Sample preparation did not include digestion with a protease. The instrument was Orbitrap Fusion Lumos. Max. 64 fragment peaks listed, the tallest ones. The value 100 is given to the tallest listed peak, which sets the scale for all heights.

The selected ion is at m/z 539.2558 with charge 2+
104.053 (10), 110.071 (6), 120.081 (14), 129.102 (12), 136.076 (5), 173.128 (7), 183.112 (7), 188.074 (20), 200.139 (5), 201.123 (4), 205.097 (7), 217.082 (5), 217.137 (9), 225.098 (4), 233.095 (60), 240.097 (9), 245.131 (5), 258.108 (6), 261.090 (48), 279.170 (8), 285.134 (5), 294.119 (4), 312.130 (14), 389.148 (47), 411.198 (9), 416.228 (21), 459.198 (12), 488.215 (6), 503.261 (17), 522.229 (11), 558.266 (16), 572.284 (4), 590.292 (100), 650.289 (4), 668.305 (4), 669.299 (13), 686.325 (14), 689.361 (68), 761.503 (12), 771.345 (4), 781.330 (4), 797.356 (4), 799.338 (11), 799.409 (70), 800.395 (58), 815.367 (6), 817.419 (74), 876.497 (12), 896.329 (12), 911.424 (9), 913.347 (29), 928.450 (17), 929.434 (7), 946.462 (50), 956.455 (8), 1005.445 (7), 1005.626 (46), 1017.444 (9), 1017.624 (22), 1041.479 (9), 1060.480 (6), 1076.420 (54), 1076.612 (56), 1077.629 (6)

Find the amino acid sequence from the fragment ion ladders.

The precursor at m/z 539.2558, charge 2+, has a neutral mass of 1076.497 Da.

y series, read from the C-terminus, starting from water plus a proton (19.018):
y2 279.170: +260.152 = a gap that could be F + L/I
y3 416.228: +137.058 = H
y4 503.261: +87.033 = S
y5 590.292: +87.031 = S
y6 689.361: +99.069 = V
y7 817.419: +128.058 = Q
y8 946.462: +129.043 = E
Going from the last y ion to the whole peptide (MH+): 131.04 = M

Take a proton (1.007) as the start and read the b series from the N-terminus:
b2 261.090: +260.083 = a gap that could be E + M
b3 389.148: +128.058 = Q
b4 488.215: +99.067 = V
b? 799.338: +311.123 = a gap, left open
MH+ minus water minus the last b ion: 260.16 = a gap that could be F + L/I

From these steps alone: MEQVSSH(260.152 Da).

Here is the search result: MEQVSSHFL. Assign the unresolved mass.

The gap of 260.152 is FL, calculated 260.152.
Calculated mass 1076.496 Da; observed 1076.497 Da.

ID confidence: high
Peak annotations: 104.05 is immonium M, 110.07 is immonium H, 120.08 is immonium F, 225.10 is SH internal, 233.10 is a2, 240.10 is EQ-H2O internal, 258.11 is EQ internal, 261.09 is b2, 279.17 is y2, 285.13 is HF internal, 294.12 is SSH-H2O internal, 312.13 is SSH internal, 389.15 is b3, 411.20 is VSSH internal, 416.23 is y3, 459.20 is SSHF internal, 488.22 is b4, 503.26 is y4, 572.28 is y5-H2O, 590.29 is y5, 689.36 is y6, 771.35 is a7, 781.33 is b7-H2O, 799.34 is b7, 799.41 is y7-H2O, 800.40 is y7-NH3, 817.42 is y7, 928.45 is y8-H2O, 929.43 is y8-NH3, 946.46 is y8